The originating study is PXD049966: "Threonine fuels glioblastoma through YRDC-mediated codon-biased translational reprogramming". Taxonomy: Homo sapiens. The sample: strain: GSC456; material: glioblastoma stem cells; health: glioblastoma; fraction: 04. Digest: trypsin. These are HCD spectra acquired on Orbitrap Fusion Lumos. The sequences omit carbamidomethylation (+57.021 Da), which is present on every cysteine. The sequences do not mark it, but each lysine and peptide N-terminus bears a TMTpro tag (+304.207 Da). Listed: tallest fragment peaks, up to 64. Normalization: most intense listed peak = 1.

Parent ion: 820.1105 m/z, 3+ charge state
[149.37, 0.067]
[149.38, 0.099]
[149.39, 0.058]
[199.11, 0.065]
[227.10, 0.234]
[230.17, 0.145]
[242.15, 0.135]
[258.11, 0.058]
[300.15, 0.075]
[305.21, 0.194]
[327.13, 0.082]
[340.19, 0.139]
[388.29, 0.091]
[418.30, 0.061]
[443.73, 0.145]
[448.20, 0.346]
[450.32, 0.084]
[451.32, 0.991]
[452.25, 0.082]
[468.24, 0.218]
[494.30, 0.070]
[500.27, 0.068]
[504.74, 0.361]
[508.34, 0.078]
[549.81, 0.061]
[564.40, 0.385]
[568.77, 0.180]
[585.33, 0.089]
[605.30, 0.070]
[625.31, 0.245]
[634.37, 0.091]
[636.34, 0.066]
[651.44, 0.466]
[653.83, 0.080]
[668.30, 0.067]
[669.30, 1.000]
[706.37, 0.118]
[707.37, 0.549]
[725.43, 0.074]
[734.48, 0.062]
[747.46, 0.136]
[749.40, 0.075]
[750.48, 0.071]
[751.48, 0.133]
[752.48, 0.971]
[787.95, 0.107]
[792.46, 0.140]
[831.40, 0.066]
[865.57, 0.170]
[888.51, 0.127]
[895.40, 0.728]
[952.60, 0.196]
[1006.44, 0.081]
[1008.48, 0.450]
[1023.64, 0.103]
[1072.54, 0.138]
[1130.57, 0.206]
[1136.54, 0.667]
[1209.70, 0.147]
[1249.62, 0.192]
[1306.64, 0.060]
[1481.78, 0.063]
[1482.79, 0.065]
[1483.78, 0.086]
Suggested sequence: M(+15.99)GCPELQIGEASITSLK
P(correct): 0.99
Modified residues: oxidation on M1
Formula: C93[13C]14H182N22[15N]4O34S2
Share of listed intensity explained: 63%
Cleavages seen: 14 of 16
Precursor neutral mass: 2457.310 Da
Peak identities: 199.11 is int(PE-CO), 227.10 is int(PE), 242.15 is int(LQ), 258.11 is int(GEA), 300.15 is int(IGE), 305.21 is intact tag, 340.19 is int(PEL), 451.32 is y1+, 452.25 is b1+, 468.24 is int(PELQ), 564.40 is y2+, 605.30 is b3-CH4SO+, 651.44 is y3+, 669.30 is b3+, 734.48 is y4-H2O+, 752.48 is y4+, 831.40 is b5-CH4SO+, 865.57 is y5+, 895.40 is b5+, 952.60 is y6+, 1008.48 is b6+, 1023.64 is y7+, 1072.54 is b7-CH4SO+, 1136.54 is b7+, 1209.70 is y9+, 1249.62 is b8+, 1306.64 is b9+